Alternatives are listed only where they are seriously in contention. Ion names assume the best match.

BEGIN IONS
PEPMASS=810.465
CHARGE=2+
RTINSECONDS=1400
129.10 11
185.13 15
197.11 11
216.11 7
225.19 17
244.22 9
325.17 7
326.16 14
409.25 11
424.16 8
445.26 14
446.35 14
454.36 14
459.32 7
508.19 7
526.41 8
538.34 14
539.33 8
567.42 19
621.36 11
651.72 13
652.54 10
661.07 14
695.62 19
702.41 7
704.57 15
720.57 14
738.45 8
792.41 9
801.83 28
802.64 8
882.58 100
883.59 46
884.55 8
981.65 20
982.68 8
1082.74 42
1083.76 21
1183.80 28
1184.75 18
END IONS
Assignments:
459.32 → y(5)
882.58 → y(9)
981.65 → y(10) +V
1082.74 → y(11) +T
1183.80 → y(12) +T
661.07 → y(13)^2 +H
704.57 → y(14)^2 +S
538.34 → b(5)
738.45 → b(7) +TV
695.62 → y(14)-18^2
621.36 → b(6)-18
720.57 → b(7)-18
185.13 → a(2)
409.25 → a(4) or b(8)-18^2
801.83 → prec-18^2
883.59 → y(9)+i
982.68 → y(10)+i
1083.76 → y(11)+i
1184.75 → y(12)+i
Plausible peptides:
1. IVSHTTVPVQVGGGIR	very likely
Modifications: none
Elemental formula: C71H122N22O21
Calculated monoisotopic mass: 1618.9155 Da
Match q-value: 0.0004
Residues whose order the peaks leave open: I1-V2, P8-V11, G12-R16

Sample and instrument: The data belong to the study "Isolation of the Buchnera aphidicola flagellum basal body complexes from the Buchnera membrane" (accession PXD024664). Organism(s): Buchnera aphidicola str. APS (Acyrthosiphon pisum). Sample details: strain: APS (symbiont of Acyrthosiphon pisum); material: Buchnera cells isolated from pea aphids; host: Acyrthosiphon pisum line LSR1, 4th instar. Proteins were proteolysed with trypsin. Spectra from Orbitrap Fusion. Fragment m/z values are accurate only to about 0.5.